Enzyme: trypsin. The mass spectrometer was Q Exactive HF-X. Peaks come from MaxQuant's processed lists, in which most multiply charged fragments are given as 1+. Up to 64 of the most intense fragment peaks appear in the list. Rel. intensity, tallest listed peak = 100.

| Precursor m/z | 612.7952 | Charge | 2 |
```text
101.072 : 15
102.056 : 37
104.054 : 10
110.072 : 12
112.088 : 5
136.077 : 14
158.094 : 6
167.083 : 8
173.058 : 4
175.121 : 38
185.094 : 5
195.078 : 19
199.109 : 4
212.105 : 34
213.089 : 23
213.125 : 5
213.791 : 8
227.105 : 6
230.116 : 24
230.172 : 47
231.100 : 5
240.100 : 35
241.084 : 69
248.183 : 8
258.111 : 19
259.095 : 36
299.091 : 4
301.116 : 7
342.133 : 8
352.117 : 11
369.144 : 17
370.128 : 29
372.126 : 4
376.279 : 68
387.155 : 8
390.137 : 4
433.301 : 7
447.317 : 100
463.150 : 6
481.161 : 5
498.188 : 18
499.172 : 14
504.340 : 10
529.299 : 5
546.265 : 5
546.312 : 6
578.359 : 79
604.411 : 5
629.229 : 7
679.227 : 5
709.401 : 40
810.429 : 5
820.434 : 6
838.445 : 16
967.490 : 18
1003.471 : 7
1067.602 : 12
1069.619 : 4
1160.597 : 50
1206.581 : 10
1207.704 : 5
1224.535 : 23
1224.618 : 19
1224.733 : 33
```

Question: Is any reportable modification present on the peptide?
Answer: Yes (a TMT 6/10/11-plex tag on K8).

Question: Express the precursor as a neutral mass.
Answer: By the relation M = (m/z − 1.00728) × 2, M is 1223.576 Da.

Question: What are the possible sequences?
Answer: QEEEMMAK[TMT6plex], probability 99%

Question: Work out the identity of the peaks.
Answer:
y1 +K[TMT6plex]	376.279
y2 +A	447.317
y3 +M	578.359
y4 +M	709.401
y5 +E	838.445
y6 +E	967.490
b2 +QE	258.111
b3 +E	387.155
y5-H2O	820.434
b2-H2O	240.100
b2-NH3	241.084
b3-H2O	369.144
b3-NH3	370.128
b4-H2O	498.188
b4-NH3	499.172
b5-H2O	629.229
a1	101.072
a2	230.116
int. EE-CO	231.100
int. EE	259.095
int. EEM-H2O	372.126
int. EEM	390.137
E immonium	102.056
M immonium	104.054
whole tag	230.172

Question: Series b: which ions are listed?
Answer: b2 and b3.